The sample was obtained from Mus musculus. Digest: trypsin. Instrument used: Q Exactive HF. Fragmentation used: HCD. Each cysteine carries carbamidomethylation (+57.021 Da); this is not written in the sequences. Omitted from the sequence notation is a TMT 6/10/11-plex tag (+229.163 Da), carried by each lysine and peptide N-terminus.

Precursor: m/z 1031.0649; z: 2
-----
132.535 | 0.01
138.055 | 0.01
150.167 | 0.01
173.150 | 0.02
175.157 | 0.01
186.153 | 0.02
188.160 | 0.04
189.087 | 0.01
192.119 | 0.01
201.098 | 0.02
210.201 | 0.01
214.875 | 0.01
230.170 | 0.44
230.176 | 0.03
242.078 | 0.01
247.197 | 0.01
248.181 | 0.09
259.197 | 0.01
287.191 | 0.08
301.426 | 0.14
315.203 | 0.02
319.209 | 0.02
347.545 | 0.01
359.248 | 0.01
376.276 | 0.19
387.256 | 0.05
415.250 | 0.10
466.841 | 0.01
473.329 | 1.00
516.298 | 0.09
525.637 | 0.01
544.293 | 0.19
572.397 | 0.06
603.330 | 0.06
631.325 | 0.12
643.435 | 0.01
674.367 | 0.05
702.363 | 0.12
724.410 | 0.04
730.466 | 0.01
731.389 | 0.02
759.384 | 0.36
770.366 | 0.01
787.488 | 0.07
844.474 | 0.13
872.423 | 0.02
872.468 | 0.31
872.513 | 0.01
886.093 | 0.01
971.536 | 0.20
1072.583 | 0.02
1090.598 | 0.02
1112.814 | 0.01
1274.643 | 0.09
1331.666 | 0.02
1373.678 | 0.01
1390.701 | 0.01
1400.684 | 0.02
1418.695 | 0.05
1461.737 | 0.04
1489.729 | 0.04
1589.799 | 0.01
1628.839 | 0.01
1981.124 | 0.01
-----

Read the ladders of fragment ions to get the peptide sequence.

Precursor m/z 1031.0649 at 2+ works out to 2060.115 Da neutral mass.

Starting from water plus a proton (19.018), the y series reads from the C-terminus:
y1 376.276: +357.258 = K(+229.16)
y2 473.329: +97.053 = P
y3 572.397: +99.068 = V
y4 643.435: +71.038 = A
y5 730.466: +87.031 = S
y6 787.488: +57.022 = G
y? 1090.598: +303.110 = a gap, left open
From the end of the y ladder to the whole peptide (MH+): 970.52 = a gap, left open

b ladder (N-terminus first), start = proton (1.007):
b1 287.191: +286.184 = G with the terminal +229.16
b2 415.250: +128.059 = Q
b3 544.293: +129.043 = E
b4 631.325: +87.032 = S
b5 702.363: +71.038 = A
b6 759.384: +57.021 = G
b7 872.468: +113.084 = L/I
b8 971.536: +99.068 = V
b9 1072.583: +101.047 = T
b11 1274.643: +202.060 = possibly A + M, or D + S (order not shown)
b12 1331.666: +57.023 = G
b13 1418.695: +87.029 = S
b14 1489.729: +71.034 = A
Remainder from the last b ion to MH+ minus water: 553.38 = a gap, left open

Together the steps give GQESAGLVT[gap 202.060]GSAVPK, with each open stretch written as its mass. Any L could be I.

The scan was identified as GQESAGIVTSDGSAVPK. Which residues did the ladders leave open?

SD weighs 202.059, for the gap of 202.060.
Peptide mass: 2060.116 Da (calculated).

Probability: 99%
Peak annotations:
  189.087 int. TS
  230.170 tag ion
  259.197 a1
  287.191 b1
  359.248 y1-17
  376.276 y1
  387.256 a2
  415.250 b2
  473.329 y2
  516.298 a3
  544.293 b3
  572.397 y3
  603.330 a4
  631.325 b4
  643.435 y4
  674.367 a5
  702.363 b5
  730.466 y5
  731.389 a6
  759.384 b6
  787.488 y6
  844.474 a7
  872.468 b7
  971.536 b8
  1072.583 b9
  1090.598 y9
  1274.643 b11
  1331.666 b12
  1390.701 a13
  1400.684 b13-18
  1418.695 b13
  1461.737 a14
  1489.729 b14